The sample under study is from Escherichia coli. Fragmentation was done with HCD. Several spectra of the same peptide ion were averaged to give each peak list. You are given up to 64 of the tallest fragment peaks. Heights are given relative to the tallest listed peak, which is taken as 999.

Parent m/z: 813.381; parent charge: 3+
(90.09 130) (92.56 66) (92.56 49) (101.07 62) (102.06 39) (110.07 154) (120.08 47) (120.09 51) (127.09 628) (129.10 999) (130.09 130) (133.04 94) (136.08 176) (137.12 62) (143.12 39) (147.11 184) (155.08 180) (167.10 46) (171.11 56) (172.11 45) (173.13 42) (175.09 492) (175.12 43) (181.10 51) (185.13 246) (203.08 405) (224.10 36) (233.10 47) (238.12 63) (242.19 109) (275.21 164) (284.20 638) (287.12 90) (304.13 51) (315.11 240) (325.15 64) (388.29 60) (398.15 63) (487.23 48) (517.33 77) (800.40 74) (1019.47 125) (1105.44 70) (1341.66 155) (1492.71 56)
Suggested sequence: AMTPGC[Carbamidomethyl]TVQACGLRDNMDELKK
Reliability: 0.90
Calculated monoisotopic mass: 2437.1222 Da | Share of listed intensity explained: 46% | Bond coverage: 7 of 21 | Protein's organism: Escherichia coli
Assignments:
147.11  y1 +K
275.21  y2 +K
388.29  y3 +L
517.33  y4 +E
1019.47  y18^2
203.08  b2 +AM
304.13  b3 +T
129.10  y1-H2O
130.09  y1-NH3
175.09  a2
315.11  internal PGC[Carbamidomethyl]
101.07  Q immonium
102.06  E immonium
133.04  C(cam) immonium